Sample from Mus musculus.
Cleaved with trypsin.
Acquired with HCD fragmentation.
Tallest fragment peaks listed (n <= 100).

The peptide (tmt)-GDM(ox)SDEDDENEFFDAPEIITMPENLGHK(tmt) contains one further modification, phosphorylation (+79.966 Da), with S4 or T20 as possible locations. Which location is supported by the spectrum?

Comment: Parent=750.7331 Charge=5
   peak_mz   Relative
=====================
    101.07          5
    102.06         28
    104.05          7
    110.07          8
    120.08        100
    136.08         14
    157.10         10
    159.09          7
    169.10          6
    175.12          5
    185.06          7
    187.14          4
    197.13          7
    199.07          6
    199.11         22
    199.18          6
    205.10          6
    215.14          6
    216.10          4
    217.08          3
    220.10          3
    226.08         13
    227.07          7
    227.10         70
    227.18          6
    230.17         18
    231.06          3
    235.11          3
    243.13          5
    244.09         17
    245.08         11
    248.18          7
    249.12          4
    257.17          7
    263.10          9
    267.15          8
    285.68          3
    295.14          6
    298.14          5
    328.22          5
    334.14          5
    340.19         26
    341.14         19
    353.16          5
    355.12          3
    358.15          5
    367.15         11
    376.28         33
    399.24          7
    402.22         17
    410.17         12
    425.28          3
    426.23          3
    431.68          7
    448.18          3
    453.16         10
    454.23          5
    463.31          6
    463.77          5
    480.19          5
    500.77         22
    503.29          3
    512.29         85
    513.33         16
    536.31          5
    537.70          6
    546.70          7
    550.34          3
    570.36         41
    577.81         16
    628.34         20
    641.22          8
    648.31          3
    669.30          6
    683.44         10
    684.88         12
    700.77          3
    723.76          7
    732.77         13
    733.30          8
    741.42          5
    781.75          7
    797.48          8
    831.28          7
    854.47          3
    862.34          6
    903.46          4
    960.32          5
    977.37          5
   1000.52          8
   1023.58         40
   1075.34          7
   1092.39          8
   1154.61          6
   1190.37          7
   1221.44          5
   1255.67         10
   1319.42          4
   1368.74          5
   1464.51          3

site: S4 | peptide: (tmt)-GDM(ox)S(ph)DEDDENEFFDAPEIITMPENLGHK(tmt). Agreement with y_9++ at 628.34, y_10++ at 684.88 and y_9 at 1255.67 is found for S4 but not for T20.

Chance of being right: 0.99
Ion assignments: 376.28 y_1 +K(tmt), 513.33 y_2 +H, 257.17 y_2++, 570.36 y_3 +G, 285.68 y_3++, 683.44 y_4 +L, 797.48 y_5 +N, 399.24 y_5++, 463.77 y_6++ +E, 1023.58 y_7 +P, 512.29 y_7++, 1154.61 y_8 +M, 577.81 y_8++, 1255.67 y_9 +T, 628.34 y_9++, 1368.74 y_10 +I, 684.88 y_10++, 741.42 y_11++ +I, 854.47 y_13++ +PE, 402.22 b_2 +(tmt)-GD, 831.28 b_5 +M(ox)S(ph)D, 960.32 b_6 +E, 1075.34 b_7 +D, 1190.37 b_8 +D, 1319.42 b_9 +E, 503.29 y_7-H2O++, 733.30 b_5-H3PO4, 862.34 b_6-H3PO4, 977.37 b_7-H3PO4, 1092.39 b_8-H3PO4, 1221.44 b_9-H3PO4, 1464.51 b_11-H3PO4, 169.10 AP internal, 187.14 IT-CO internal, 197.13 IT-H2O internal, 199.11 PE-CO internal, 199.18 II-CO internal, 215.14 IT internal, 216.10 EN-CO internal, 217.08 DE-CO internal, 226.08 EN-H2O internal, 227.07 DE-H2O internal, 227.10 PE internal, 227.18 II internal, 231.06 DD internal, 235.11 FD-CO internal, 243.13 EI internal, 244.09 EN internal, 245.08 DE internal, 263.10 FD internal, 267.15 FF-CO internal, 295.14 FF internal, 298.14 APE internal, 328.22 IIT internal, 334.14 FDA internal, 340.19 PEI internal, 341.14 PEN internal, 358.15 MPE internal, 410.17 FFD internal, 454.23 PENL internal, 648.31 PENLGH internal, 102.06 immonium E, 104.05 immonium M, 110.07 immonium H, 120.08 immonium F, 230.17 cleaved tag